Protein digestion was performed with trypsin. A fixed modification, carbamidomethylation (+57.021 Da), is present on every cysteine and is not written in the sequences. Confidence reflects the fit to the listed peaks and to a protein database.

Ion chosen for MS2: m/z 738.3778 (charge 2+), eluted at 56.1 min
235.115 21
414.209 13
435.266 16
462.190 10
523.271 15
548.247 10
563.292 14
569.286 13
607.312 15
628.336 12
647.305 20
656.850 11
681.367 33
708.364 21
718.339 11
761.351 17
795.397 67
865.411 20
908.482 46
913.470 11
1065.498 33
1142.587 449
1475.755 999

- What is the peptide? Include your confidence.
    YGIPHISTGDIFR: high, 99%

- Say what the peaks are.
  * 435.27 = y3 +IFR
* 607.31 = y5 +GD
* 708.36 = y6 +T
* 795.40 = y7 +S
* 908.48 = y8 +I
* 523.27 = y9++ +H
* 1142.59 = y10 +P
* 628.34 = y11++ +I
* 656.85 = y12++ +G
* 681.37 = b6
* 563.29 = y10-NH3++
* 1475.76 = precursor